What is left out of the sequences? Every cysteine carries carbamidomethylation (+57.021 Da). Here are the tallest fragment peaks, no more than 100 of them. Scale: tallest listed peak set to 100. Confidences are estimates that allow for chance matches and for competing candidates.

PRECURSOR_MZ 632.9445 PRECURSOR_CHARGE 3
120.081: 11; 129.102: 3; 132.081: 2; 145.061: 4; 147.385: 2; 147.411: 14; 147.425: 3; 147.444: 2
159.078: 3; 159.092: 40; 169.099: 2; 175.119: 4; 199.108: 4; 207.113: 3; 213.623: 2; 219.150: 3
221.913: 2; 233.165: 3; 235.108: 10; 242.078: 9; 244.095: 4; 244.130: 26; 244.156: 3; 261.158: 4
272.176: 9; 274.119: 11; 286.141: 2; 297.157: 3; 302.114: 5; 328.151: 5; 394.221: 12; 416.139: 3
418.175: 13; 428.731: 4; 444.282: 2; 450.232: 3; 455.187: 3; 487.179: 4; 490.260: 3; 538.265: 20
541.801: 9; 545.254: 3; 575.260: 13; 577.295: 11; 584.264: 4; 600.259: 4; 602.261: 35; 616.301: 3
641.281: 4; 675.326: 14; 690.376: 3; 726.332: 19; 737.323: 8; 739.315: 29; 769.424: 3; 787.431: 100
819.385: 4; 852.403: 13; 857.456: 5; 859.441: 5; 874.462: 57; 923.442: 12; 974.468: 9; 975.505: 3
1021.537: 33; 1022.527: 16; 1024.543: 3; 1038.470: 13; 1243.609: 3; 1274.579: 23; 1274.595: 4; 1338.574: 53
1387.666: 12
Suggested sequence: GSDWLGDQDAIHYM[+31.9898]TR
Match probability: 0.85
Molecular formula: C80H117N23O29S | Calculated monoisotopic mass: 1895.8108 Da | Matched intensity: 30% | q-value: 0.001 | Measured neutral mass: 1895.812 Da
Peak assignments:
ion	m/z
y(11)	1338.574
imm(W)	159.092
y(4)	602.261
y(5)	739.315
y(12)²⁺	726.332
y(6)	852.403
y(8)	1038.470
y(7)	923.442
b(3)-H2O	242.078
b(2)	145.061
y(1)	175.119
y(10)²⁺	641.281
int. GDQD	416.139
int. LGD	286.141

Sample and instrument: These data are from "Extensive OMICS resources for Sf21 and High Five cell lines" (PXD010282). The study covers Spodoptera frugiperda and Trichoplusia ni. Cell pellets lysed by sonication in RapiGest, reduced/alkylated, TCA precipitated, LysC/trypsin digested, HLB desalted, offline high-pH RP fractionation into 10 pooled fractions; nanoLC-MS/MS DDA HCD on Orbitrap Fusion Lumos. Sample conditions: strain: High Five; material: cells; extract: tryptic peptides, high pH reversed-phase prefractionated; method: MaxQuant Andromeda peak list, HCD FTMS. Digestion of the proteins employed trypsin. Peaks come from MaxQuant's processed lists, in which most multiply charged fragments are given as 1+.